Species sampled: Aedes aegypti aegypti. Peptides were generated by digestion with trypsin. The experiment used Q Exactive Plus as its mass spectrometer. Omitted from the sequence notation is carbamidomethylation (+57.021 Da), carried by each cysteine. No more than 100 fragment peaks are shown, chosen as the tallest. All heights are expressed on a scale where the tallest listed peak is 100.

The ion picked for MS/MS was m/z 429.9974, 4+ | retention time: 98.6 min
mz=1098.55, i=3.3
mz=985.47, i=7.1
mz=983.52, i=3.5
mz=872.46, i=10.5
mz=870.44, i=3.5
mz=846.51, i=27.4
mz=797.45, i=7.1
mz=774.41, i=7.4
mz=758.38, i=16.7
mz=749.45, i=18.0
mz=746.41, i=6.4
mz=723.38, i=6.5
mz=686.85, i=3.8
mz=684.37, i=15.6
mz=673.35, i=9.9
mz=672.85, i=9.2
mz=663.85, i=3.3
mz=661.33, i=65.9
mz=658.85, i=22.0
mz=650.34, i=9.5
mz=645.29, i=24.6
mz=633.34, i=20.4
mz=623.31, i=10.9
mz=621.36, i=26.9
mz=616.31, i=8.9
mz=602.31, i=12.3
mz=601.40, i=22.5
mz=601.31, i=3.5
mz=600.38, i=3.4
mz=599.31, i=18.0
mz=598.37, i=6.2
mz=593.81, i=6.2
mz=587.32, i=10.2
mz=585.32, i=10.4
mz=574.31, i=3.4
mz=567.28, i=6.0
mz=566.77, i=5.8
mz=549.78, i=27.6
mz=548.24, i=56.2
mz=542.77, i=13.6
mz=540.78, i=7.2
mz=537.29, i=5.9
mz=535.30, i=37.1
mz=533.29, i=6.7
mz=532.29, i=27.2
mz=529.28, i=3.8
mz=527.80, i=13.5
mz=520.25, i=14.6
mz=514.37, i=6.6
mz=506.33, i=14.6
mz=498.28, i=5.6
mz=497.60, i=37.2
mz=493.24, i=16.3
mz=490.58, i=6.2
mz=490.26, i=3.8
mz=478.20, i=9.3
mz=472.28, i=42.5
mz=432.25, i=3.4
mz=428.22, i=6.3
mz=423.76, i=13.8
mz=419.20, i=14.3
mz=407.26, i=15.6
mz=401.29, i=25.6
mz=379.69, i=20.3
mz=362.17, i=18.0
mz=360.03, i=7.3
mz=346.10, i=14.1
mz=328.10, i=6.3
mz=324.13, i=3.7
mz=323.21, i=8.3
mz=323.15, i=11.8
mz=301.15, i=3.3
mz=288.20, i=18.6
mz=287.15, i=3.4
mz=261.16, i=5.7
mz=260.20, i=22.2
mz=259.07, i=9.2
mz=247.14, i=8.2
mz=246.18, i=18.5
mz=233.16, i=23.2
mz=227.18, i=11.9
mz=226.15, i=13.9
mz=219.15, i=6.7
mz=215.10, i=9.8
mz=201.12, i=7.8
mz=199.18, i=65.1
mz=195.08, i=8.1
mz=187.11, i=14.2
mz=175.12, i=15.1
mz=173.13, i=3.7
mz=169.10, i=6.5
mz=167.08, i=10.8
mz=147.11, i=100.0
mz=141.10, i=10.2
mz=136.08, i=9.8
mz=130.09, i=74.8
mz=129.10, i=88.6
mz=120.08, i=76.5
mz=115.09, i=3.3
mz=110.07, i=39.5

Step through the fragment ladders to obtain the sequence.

The precursor m/z of 429.9974 at charge 4+ translates to a neutral mass of 1715.960 Da.

y fragments, read from the C-terminus, starting with one water and one proton (19.018):
y1 147.11: +128.09 = K
y2 260.20: +113.09 = L/I
y3 407.26: +147.06 = F
y4 506.33: +99.07 = V
y5 621.36: +115.03 = D
y6 749.45: +128.09 = K
y7 846.51: +97.06 = P
What remains between the final y ion and the whole peptide (MH+)? 870.46 = unidentified residues

b series | from N-terminus | start H+ (1.007):
b2 227.18: +226.17 = maybe L/I + L/I
b? 774.41: +547.23 = unidentified residues

The complement of y 846.51 lies 97.06 from b 774.41: P

These singly charged ions give only part of the sequence: [gap 226.17][gap 547.23]PPKDVFLK. Any L could be I.

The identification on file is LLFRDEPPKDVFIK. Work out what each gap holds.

The gap of 226.17 is LL, calculated 226.168.
The gap of 547.23 is FRDE, calculated 547.239.
Calculated mass 1715.961 Da; observed 1715.960 Da.

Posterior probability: 0.99
Assigned peaks: imm. F at 120.08, y1-H2O at 129.10, y1-NH3 at 130.09, y1 at 147.11, a2 at 199.18, b2 at 227.18, y2 at 260.20, internal PPK at 323.21, internal DVF at 362.17, y3 at 407.26, internal FRD at 419.20, y7^2 at 423.76, y8^2 at 472.28, internal KDVF at 490.26, y12^3 at 497.60, y4 at 506.33, y9-H2O^2 at 527.80, internal LFRD at 532.29, y13^3 at 535.30, internal FRDE at 548.24, y10-H2O^2 at 585.32, internal PKDVF at 587.32, y5 at 621.36, internal PPKDVF at 684.37, a6 at 746.41, y6 at 749.45, b6 at 774.41, y7 at 846.51